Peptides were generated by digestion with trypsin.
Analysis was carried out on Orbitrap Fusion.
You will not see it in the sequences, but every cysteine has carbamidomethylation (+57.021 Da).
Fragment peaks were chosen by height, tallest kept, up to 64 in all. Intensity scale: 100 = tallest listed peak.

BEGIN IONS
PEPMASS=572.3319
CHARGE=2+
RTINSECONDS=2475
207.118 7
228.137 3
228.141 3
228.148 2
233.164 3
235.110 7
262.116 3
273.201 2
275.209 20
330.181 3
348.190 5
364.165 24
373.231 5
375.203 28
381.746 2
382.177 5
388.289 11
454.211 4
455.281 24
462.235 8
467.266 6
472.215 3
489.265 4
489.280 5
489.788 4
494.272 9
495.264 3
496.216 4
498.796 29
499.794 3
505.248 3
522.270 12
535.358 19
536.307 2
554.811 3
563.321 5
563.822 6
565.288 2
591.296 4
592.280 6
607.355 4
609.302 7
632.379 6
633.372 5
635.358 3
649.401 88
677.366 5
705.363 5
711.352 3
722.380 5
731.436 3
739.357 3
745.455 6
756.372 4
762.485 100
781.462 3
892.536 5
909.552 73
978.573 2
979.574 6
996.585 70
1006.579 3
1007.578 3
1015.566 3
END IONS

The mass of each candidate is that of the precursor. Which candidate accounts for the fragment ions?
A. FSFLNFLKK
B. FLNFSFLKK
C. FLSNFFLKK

Result: A, FSFLNFLKK.

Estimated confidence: 0.99
Identified fragments: 235.110 b(2)+, 262.116 int. NF, 275.209 y(2)+, 330.181 int. SFL-H2O, 348.190 int. SFL, 364.165 b(3)-H2O+, 373.231 y(6)-NH3++, 375.203 int. FLN, 381.746 y(6)++, 382.177 b(3)+, 388.289 y(3)+, 455.281 y(7)++, 462.235 int. SFLN, 467.266 a(4)+, 489.788 y(8)-H2O++, 495.264 b(4)+, 498.796 y(8)++, 522.270 int. FLNF, 535.358 y(4)+, 563.321 parent-H2O++, 563.822 parent-NH3++, 591.296 b(5)-H2O+, 592.280 b(5)-NH3+, 609.302 b(5)+, 632.379 y(5)-NH3+, 649.401 y(5)+, 745.455 y(6)-NH3+, 756.372 b(6)+, 762.485 y(6)+, 892.536 y(7)-NH3+, 909.552 y(7)+, 978.573 y(8)-H2O+, 996.585 y(8)+